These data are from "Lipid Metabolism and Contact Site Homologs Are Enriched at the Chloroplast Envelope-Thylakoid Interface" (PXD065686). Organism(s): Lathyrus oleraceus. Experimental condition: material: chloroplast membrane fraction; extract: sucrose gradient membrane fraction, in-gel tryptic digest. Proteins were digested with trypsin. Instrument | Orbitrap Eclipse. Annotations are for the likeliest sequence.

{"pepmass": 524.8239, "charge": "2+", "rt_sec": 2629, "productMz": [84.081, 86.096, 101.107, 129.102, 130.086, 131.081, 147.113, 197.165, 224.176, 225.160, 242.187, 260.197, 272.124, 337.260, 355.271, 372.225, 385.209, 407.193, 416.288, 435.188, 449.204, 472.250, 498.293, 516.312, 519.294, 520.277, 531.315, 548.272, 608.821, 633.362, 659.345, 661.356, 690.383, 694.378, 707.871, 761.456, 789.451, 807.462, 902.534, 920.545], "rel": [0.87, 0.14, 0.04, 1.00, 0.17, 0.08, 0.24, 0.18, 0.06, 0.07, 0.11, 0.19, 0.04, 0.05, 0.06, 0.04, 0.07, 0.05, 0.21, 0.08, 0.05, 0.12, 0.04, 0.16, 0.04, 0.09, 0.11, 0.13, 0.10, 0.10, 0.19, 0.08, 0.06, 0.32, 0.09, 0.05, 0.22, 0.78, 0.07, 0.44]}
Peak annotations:
84.081	immonium K-NH3
86.096	immonium L/I
101.107	a1+
129.102	y1-H2O+
130.086	y1-NH3+
147.113	y1+
224.176	b2-H2O+
225.160	b2-NH3+
242.187	b2+
260.197	y2+
272.124	internal DGV
337.260	b3-H2O+
355.271	b3+
385.209	internal DGVI
416.288	y4+
435.188	internal YDGV
449.204	internal LYDG
516.312	precursor-NH3++
531.315	y5+
633.362	b5+
690.383	b6+
694.378	y6+
761.456	a7+
789.451	b7+
807.462	y7+
902.534	b8+
920.545	y8+
Call: KLLYDGVIK (99%)
Modifications: none | Formula: C50H85N11O13 | Calculated mass: 1047.6328 Da | Precursor error: +0.4 ppm | Protein match: NAD(P)H-quinone oxidoreductase subunit M, chloroplastic (KIW84_052564, A0A9D5AC36) | Location: 176-184 | Observed mass: 1047.633 Da | Residues whose order the peaks leave open: none